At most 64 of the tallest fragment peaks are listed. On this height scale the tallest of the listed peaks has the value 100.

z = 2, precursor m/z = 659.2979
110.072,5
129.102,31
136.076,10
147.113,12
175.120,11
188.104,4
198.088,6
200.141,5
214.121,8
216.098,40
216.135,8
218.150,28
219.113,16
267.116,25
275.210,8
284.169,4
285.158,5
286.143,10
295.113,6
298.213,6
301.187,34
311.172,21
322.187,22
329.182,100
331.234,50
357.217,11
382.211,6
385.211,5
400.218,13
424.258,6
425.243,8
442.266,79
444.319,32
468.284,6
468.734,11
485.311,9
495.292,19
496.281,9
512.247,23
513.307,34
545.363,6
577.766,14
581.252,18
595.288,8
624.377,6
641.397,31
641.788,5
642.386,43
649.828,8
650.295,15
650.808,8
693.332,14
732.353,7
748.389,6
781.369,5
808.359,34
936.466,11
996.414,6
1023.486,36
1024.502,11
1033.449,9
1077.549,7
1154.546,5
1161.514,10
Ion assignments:
ion	m/z
y1 +R	175.12
y2 +F	322.19
y5 +QEN	693.33
y6 +D	808.36
y7 +K	936.47
y7²⁺	468.73
y8 +S	1023.49
y8²⁺	512.25
y9 +M	1154.55
y9²⁺	577.77
b2 +YM	295.11
b8	996.41
a2	267.12
prec-H2O²⁺	650.30
immonium Y	136.08
Match: YMSKDQENFR, probable, 90%
Theoretical neutral mass: 1316.5819 Da
Mass error: -0.5 ppm
Neutral mass: 1316.581 Da

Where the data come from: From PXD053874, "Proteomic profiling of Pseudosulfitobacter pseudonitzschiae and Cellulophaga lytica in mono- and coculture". The study's record names Cellulophaga lytica and Pseudosulfitobacter pseudonitzschiae. Sample details: material: cells from agar colonies; medium: RMAR agar (1.2% agar). The proteins had been digested by trypsin. Which instrument and fragmentation? Orbitrap Exploris 480 and HCD.